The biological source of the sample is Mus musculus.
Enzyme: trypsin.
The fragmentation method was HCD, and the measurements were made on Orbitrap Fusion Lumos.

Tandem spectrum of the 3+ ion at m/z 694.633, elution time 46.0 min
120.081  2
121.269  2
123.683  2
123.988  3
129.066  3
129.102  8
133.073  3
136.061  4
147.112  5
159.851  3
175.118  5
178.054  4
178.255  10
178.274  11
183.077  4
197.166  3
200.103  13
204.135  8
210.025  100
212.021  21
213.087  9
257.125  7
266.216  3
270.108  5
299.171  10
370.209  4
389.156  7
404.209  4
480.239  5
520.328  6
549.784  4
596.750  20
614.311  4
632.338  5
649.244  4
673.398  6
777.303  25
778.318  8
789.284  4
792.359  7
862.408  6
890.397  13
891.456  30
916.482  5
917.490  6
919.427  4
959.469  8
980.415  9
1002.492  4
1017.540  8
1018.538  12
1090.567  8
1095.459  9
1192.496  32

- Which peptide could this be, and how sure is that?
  {"M(ox)EKDEQIPDGMC(cam)IDAEGK": "very high"}

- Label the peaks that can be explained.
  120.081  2 ?
121.269  2 ?
123.683  2 ?
123.988  3 ?
129.066  3 ?
129.102  8 y_1-H2O
133.073  3 ?
136.061  4 ?
147.112  5 y_1
159.851  3 ?
175.118  5 ?
178.054  4 ?
178.255  10 ?
178.274  11 ?
183.077  4 ?
197.166  3 ?
200.103  13 ?
204.135  8 y_2
210.025  100 ?
212.021  21 ?
213.087  9 b_2-CH4SO
257.125  7 ?
266.216  3 ?
270.108  5 int. PDG
299.171  10 ?
370.209  4 ?
389.156  7 b_6²⁺
404.209  4 y_4
480.239  5 ?
520.328  6 ?
549.784  4 ?
596.750  20 y_11²⁺
614.311  4 y_6-H2O
632.338  5 ?
649.244  4 b_5
673.398  6 ?
777.303  25 b_6
778.318  8 ?
789.284  4 ?
792.359  7 y_7
862.408  6 ?
890.397  13 b_7
891.456  30 ?
916.482  5 ?
917.490  6 ?
919.427  4 ?
959.469  8 ?
980.415  9 y_9
1002.492  4 ?
1017.540  8 ?
1018.538  12 ?
1090.567  8 ?
1095.459  9 y_10
1192.496  32 y_11
Further peaks fit a co-eluting peptide: AGQITNEALSNIR (2+, m/z 693.87): b_2 129.066, y_1 175.118, b_3 257.125, b_4 370.209, y_6 673.398, y_8 916.482